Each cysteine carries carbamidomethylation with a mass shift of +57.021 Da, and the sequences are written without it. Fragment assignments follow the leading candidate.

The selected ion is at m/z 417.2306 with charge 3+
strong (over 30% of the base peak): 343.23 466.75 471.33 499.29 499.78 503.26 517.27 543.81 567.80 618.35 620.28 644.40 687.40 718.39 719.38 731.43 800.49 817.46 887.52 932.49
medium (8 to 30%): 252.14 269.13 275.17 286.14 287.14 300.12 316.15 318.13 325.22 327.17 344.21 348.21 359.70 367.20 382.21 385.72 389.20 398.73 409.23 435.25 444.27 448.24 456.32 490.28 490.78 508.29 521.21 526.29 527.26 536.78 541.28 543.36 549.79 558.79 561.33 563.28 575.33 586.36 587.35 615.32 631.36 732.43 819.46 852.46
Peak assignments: {"343.23": "y3 +PVK", "471.33": "y4 +K", "586.36": "y5 +D", "687.40": "y6 +T", "344.21": "y6^2", "800.49": "y7 +L", "887.52": "y8 +S", "444.27": "y8^2", "543.81": "y10^2 +AQ", "563.28": "b5", "325.22": "y3-18", "435.25": "y8-18^2", "499.29": "y9-18^2", "499.78": "y9-17^2", "269.13": "internal-AQS-18", "287.14": "internal-AQS"}
Best candidate: YAQSLTDKPVK
Confidence: 99%
Formula: C56H92N14O18; Precursor mass error: -1.1 ppm; Matched intensity: 37%; Cleavages seen: 7 of 10; Order taken from the database: A2-Q3, P9-K11

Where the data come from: Proteins were subjected to digestion with trypsin. Spectra were acquired by HCD fragmentation; the instrument was Orbitrap Exploris 480.